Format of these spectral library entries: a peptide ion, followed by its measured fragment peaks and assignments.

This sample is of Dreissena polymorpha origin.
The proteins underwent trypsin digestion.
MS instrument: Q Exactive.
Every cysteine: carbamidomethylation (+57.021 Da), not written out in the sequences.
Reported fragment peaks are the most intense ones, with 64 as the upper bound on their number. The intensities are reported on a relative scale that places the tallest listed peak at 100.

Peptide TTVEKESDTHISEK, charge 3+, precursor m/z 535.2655
112.076 16
124.789 3
129.102 100 y1-H2O
130.086 95 y1-NH3
139.087 3
141.067 3
147.113 34 y1
157.097 20
159.076 4
173.128 32 int(TV-CO)
175.107 49 a2
183.113 4 int(TV-H2O)
185.092 31 b2-H2O
201.124 24 int(TV)
203.102 35 b2
212.139 5
212.976 25
222.123 4
226.118 4
229.118 5 int(VE)
239.113 13 int(TH)
240.134 43
244.129 3
251.151 3 int(HI)
258.145 20 y2-H2O
276.153 5 y2
284.160 6 b3-H2O
299.061 11
307.168 22 y5(2+)
345.176 3 y3-H2O
352.195 5 int(THI)
357.692 33 y6(2+)
363.188 48 y3
369.174 4
431.216 4 b4
476.272 30 y4
486.257 4 int(VEKE)
514.236 10 y9-H2O(2+)
552.203 4
554.254 4
570.215 5
571.231 4
578.285 4 y10-H2O(2+)
578.777 6 y10-NH3(2+)
587.291 25 y10(2+)
613.329 11 y5
642.805 12 y11-H2O(2+)
651.810 4 y11(2+)
665.287 4
683.296 10
701.347 5 y12(2+)
714.375 15 y6
728.369 22
811.382 5
829.406 4 y7
872.415 4
901.421 4
916.434 23 y8
1009.458 4
1027.462 15 y9-H2O
1039.506 4
1045.480 30 y9
1173.575 5 y10
1174.560 4
Certainty: 99%